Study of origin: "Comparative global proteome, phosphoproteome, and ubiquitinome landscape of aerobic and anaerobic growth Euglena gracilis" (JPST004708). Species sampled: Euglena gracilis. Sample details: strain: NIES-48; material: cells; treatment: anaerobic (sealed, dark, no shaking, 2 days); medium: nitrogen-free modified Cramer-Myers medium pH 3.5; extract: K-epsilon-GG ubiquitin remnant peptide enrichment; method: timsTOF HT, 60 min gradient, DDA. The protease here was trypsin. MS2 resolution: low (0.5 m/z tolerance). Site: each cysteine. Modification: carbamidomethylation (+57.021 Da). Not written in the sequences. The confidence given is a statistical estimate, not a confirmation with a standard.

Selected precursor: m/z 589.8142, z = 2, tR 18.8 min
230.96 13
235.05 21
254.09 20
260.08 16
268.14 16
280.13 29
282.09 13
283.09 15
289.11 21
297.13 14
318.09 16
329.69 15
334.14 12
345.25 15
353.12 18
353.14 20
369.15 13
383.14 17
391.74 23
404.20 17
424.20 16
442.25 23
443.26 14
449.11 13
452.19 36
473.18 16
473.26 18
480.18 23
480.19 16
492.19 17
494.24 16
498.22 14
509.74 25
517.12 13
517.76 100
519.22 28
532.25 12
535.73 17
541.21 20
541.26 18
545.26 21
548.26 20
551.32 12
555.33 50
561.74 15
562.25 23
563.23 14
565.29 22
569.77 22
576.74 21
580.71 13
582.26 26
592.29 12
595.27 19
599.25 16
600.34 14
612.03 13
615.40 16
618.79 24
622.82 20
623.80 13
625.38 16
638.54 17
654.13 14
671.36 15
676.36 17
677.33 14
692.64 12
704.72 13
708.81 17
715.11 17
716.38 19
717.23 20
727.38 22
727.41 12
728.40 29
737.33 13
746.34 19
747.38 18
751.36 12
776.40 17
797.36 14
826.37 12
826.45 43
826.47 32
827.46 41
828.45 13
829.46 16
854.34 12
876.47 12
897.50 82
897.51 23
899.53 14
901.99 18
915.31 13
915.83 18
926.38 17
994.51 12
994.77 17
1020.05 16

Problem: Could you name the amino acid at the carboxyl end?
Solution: The residue is arginine (R).

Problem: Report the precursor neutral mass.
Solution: Taking the proton mass 1.00728 off the m/z and then multiplying by 2 gives 1177.614 Da.

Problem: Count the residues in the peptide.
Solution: The peptide is 12 residues long.

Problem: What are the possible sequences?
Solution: {"SGHAVGDLPGIR": "confident, 99%"}

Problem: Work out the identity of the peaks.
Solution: y10++ at 517.76; y9+ at 897.50; y5+ at 555.33; y8+ at 826.45; b5+ at 452.19; y4+ at 442.25; y7+ at 727.38; a3+ at 254.09; b4+ at 353.14; a5+ or y4-H2O+ at 424.20; y3+ at 345.25; b8+ at 737.33; precursor-H2O++ at 580.71; b3+ at 282.09

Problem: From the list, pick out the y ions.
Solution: y3, y4, y5, y7, y8, y9 and y10.

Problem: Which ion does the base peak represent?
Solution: What appears at m/z 517.76 is y10++, namely the last 10 residues (HAVGDLPGIR), charge 2+.

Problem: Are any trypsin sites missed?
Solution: None were missed.

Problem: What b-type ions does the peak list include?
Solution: b3, b4, b5 and b8.